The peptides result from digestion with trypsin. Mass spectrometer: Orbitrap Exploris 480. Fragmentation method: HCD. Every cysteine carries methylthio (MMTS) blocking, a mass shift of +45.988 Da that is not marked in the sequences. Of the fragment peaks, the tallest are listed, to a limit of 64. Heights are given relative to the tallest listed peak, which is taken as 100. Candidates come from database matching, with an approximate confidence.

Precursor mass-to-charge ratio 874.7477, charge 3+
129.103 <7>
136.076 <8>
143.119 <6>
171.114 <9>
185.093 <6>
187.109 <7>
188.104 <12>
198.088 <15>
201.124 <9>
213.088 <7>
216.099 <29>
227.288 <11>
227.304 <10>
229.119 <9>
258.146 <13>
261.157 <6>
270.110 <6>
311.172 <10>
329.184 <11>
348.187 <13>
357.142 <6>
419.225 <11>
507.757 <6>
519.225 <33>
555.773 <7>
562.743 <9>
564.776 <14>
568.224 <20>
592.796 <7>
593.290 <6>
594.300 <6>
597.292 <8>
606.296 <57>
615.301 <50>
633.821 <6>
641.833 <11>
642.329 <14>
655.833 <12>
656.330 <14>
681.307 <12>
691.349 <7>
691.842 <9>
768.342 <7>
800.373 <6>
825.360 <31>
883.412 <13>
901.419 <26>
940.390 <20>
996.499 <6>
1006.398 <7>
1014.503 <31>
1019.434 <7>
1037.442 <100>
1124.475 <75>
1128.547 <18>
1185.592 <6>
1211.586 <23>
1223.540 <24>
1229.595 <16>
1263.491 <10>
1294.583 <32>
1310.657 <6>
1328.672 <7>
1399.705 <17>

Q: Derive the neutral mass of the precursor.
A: By the relation M = (m/z − 1.00728) × 3, M is 2621.221 Da.

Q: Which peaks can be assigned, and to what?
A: y1-H2O at 129.103, immonium Y at 136.076, int. VA-CO at 143.119, int. VA at 171.114, int. SP at 185.093, y2-NH3 at 187.109, a2 at 188.104, b2-H2O at 198.088, int. TV at 201.124, int. PD at 213.088, b2 at 216.099, int. AVS at 258.146, y3 at 261.157, int. PDG at 270.110, b3-H2O at 311.172, b3 at 329.184, y4 at 348.187, int. SPDG at 357.142, y5 at 419.225, b10++ at 507.757, y11++ at 519.225, b11-H2O++ at 555.773, y12++ at 562.743, b11++ at 564.776, y6 at 568.224, b6 at 594.300, b12-H2O++ at 606.296, b12++ at 615.301, b13-H2O++ at 655.833, b13-H2O++ iso1 at 656.330, y7 at 681.307, b14-H2O++ at 691.349, b14-NH3++ at 691.842, y8 at 768.342, y9 at 825.360, b9-H2O at 883.412, b9 at 901.419, y10 at 940.390, b10-H2O at 996.499, b10 at 1014.503, y11-H2O at 1019.434, y11 at 1037.442, y12 at 1124.475, b11 at 1128.547, b12-H2O at 1211.586, y13 at 1223.540, b12 at 1229.595, y14 at 1294.583, b13-H2O at 1310.657, b13 at 1328.672, b14 at 1399.705

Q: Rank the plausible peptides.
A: NTLAGHSGYLNTVAVSPDGSLCASGGK
Match probability: 0.99
Not ruled out: none in contention

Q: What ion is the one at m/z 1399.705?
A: The peak at m/z 1399.705 is the ion b14, which here means the first 14 residues (NTLAGHSGYLNTVA), charge 1+.

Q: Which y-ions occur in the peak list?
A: y3, y4, y5, y6, y7, y8, y9, y10, y11, y12, y13 and y14.

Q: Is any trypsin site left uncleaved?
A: Missed cleavages: none.

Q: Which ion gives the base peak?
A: Peak m/z 1037.442 -> y11: the last 11 residues (PDGSLCASGGK), charge 1+.